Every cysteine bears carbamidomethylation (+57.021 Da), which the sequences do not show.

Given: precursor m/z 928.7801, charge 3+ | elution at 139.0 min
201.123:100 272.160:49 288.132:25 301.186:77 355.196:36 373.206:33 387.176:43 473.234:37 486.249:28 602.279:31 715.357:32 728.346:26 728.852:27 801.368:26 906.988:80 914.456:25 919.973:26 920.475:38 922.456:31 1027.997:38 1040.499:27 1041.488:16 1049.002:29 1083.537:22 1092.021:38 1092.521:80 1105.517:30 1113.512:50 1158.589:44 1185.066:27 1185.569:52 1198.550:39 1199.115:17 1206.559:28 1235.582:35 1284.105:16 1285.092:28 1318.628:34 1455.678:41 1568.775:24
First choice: SLATWENENK[Carbamyl]IHCTQTLLEGDGPK
Reliability: 0.99
Error: +0.0 ppm; Bonds covered: 14 of 23; From protein: Cellular retinoic acid-binding protein 1 (CRABP1, P29762); Protein positions: 84-107; Neutral mass: 2783.318 Da
Peaks accounted for: 301.186 [y3], 473.234 [y5], 602.279 [y6], 715.357 [y7], 1158.589 [y11], 1318.628 [y12], 1455.678 [y13], 728.346 [y13^2], 1568.775 [y14], 1049.002 [y18^2], 1113.512 [y19^2], 1206.559 [y20^2], 201.123 [b2], 272.160 [b3], 373.206 [b4], 1092.021 [b18^2], 1185.066 [b20^2], 1040.499 [y18-NH3^2], 1284.105 [y22-NH3^2], 355.196 [b4-H2O], 1198.550 [b10-H2O], 288.132 [internal-TW], 728.852 [y13^2 13C], 1092.521 [b18^2 13C], 1185.569 [b20^2 13C]

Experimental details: The sample is from Homo sapiens. Sample conditions: strain: LoVo. Protease for the digest: trypsin. The experiment used HCD for fragmentation.